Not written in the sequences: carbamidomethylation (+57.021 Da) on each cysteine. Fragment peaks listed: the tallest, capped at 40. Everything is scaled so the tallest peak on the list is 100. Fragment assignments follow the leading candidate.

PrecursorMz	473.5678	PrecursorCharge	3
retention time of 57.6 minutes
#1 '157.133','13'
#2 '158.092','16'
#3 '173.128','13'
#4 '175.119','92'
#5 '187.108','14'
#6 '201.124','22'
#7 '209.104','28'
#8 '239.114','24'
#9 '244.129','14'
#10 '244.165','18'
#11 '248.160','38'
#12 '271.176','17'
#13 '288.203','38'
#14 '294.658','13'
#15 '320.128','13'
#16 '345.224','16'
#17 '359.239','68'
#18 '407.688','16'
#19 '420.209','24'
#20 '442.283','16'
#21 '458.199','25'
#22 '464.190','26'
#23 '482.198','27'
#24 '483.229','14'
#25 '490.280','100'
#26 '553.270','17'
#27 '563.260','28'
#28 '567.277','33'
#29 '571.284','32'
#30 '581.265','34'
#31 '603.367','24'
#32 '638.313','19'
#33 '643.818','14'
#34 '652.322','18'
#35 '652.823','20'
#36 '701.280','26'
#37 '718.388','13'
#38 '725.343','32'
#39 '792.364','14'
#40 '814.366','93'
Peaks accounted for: y2 at 248.160, y4 at 420.209, y5 at 567.277, y6 at 638.313, y7 at 725.343, b2 at 209.104, b5 at 482.198, b6 at 581.265, b5-H2O at 464.190, b6-H2O at 563.260, a6 at 553.270, int(GSV) at 244.129
Potential peptides:
1. HAEGSVLSAFGDTK | firm
Mods: none
Formula: C61H95N17O22
Monoisotopic mass: 1417.6838 Da
Error: -1.5 ppm
Explained intensity: 28%
Bond coverage: 8 of 13
Residues whose order the peaks leave open: H1-A2, E3-S5, G11-D12, T13-K14

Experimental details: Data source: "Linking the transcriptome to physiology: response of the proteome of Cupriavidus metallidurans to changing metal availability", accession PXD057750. Species sampled: Cupriavidus metallidurans CH34. For digestion, trypsin was used. Instrument and fragmentation method: Orbitrap Exploris 480, HCD.